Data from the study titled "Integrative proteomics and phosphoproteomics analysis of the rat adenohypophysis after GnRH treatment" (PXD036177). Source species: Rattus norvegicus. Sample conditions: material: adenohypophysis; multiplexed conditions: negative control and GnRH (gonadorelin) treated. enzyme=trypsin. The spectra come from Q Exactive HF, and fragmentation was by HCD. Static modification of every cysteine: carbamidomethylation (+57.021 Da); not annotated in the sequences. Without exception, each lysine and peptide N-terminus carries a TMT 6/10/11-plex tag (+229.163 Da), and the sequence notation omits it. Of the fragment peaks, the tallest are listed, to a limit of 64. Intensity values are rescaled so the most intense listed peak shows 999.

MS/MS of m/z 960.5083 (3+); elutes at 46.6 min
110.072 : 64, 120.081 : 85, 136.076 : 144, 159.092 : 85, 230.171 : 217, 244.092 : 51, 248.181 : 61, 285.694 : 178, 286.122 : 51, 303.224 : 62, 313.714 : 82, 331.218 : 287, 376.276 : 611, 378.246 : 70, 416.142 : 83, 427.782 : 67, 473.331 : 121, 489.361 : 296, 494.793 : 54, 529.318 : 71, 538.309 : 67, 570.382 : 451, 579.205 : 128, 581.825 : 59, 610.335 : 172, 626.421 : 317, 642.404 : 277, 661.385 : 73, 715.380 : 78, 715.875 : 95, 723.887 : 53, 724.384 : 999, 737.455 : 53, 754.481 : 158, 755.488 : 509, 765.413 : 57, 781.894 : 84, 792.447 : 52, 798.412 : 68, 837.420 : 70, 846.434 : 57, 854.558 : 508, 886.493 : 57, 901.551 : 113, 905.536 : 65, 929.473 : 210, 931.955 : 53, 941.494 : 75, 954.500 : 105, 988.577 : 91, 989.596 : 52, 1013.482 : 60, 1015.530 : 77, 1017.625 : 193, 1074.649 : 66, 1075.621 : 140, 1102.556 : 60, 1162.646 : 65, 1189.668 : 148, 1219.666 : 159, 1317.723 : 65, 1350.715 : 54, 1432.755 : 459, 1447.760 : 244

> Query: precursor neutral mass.
Subtract 1.00728 from the m/z and multiply the result by 3: 2878.503 Da.

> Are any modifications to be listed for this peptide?
No reportable modification.

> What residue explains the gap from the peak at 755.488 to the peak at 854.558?
Subtraction gives 99.070, which matches the residue mass of valine (V) (99.068).

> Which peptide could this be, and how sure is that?
TPTLIVYGDQDPMGSSSFQHLK - secure

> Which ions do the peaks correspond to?
y1+ = 376.276 | y2+ = 489.361 | y3+ = 626.421 | y3++ = 313.714 | y4+ = 754.481 | y5+ = 901.551 | y6+ = 988.577 | y6++ = 494.793 | y7+ = 1075.621 | y7++ = 538.309 | y8+ = 1162.646 | y8++ = 581.825 | y9+ = 1219.666 | y9++ = 610.335 | y10+ = 1350.715 | y11+ = 1447.760 | y11++ = 724.384 | y12++ = 781.894 | y15++ = 931.955 | y16++ = 1013.482 | b1+ = 331.218 | b3+ = 529.318 | b4+ = 642.404 | b5+ = 755.488 | b6+ = 854.558 | b7+ = 1017.625 | b8+ = 1074.649 | b9+ = 1189.668 | b10+ = 1317.723 | b11+ = 1432.755 | y4-NH3+ = 737.455 | y11-H2O++ = 715.380 | y11-NH3++ = 715.875 | y13-NH3++ = 837.420 | a1+ = 303.224 | parent-H2O+++ = 954.500 | internal DQ = 244.092 | internal PMG = 286.122 | internal GDQD = 416.142 | H immonium = 110.072 | F immonium = 120.081 | Y immonium = 136.076 | intact tag = 230.171

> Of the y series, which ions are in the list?
y1, y2, y3, y4, y5, y6, y7, y8, y9, y10, y11, y12, y15 and y16.